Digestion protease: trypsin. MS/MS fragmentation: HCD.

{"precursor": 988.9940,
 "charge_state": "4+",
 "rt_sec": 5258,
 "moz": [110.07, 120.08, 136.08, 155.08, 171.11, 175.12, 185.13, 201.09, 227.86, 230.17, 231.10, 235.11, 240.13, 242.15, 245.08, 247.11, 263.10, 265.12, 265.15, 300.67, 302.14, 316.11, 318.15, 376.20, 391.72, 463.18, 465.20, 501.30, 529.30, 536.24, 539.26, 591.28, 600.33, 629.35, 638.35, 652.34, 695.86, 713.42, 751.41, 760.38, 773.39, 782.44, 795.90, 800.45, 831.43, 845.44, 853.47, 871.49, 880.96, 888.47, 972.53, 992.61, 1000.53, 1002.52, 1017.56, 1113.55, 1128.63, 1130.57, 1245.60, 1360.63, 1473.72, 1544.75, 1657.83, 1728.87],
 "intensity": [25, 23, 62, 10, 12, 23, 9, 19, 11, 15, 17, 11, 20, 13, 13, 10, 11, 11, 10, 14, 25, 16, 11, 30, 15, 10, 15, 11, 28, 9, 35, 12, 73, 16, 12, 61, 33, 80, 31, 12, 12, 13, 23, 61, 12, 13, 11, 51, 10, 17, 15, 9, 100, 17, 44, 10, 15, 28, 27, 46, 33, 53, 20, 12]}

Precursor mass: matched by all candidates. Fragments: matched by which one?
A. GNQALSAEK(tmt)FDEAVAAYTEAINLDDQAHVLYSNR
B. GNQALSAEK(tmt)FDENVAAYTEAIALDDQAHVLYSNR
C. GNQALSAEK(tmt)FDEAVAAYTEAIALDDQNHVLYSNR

C; GNQALSAEK(tmt)FDEAVAAYTEAIALDDQNHVLYSNR.

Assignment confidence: 99%
Peak identities:
175.12 y1
376.20 y3
539.26 y4
652.34 y5
751.41 y6
888.47 y7
1002.52 y8
1130.57 y9
1245.60 y10
1360.63 y11
1473.72 y12
1544.75 y13
1657.83 y14
1728.87 y15
1128.63 b9
638.35 b10(2+)
695.86 b11(2+)
760.38 b12(2+)
795.90 b13(2+)
845.44 b14(2+)
880.96 b15(2+)
1113.55 y9-NH3
629.35 b10-H2O(2+)
171.11 int AV
185.13 int AL
201.09 int AE
231.10 int TE
235.11 int AY
242.15 int AVA
245.08 int DE
247.11 int YT-H2O
263.10 int FD
265.12 int YT
302.14 int TEA
316.11 int DEA
463.18 int FDEA
465.20 int AYTE
110.07 immonium H
120.08 immonium F
136.08 immonium Y
230.17 tag ion